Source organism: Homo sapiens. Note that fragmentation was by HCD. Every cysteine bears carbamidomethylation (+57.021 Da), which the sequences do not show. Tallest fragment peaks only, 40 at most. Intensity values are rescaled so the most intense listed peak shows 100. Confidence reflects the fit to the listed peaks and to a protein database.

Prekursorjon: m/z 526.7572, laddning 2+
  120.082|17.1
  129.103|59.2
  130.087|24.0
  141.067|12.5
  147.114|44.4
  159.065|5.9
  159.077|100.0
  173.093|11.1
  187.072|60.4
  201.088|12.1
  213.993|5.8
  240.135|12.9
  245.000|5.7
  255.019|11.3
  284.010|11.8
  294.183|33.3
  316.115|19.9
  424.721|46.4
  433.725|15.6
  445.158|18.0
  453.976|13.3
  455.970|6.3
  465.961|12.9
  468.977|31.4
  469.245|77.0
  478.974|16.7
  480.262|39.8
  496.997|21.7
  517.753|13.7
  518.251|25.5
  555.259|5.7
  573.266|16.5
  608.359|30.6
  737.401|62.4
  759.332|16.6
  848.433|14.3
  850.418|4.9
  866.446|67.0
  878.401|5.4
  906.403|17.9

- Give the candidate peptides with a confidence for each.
  DAEEKWFK
Conf.: firm, 99%

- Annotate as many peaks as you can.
    120.082 imm F
  129.103 y1-H2O+
  130.087 y1-NH3+
  147.114 y1+
  159.077 a2+
  173.093 int AE-CO
  187.072 b2+
  201.088 int AE
  294.183 y2+
  316.115 b3+
  424.721 y6-H2O++
  433.725 y6++
  445.158 b4+
  469.245 y7++
  480.262 y3+
  517.753 parent-H2O++
  573.266 int EEKW
  608.359 y4+
  737.401 y5+
  759.332 b6+
  848.433 y6-H2O+
  866.446 y6+
  906.403 b7+

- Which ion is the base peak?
  It is a2+ at m/z 159.077: the first 2 residues (DA), charge 1+, minus CO.

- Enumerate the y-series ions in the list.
  y1, y2, y3, y4, y5, y6 and y7.

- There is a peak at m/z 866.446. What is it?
  m/z 866.446 is y6+: the last 6 residues (EEKWFK), charge 1+.

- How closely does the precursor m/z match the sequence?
  Error +2.3 ppm vs. calculated m/z 526.7560.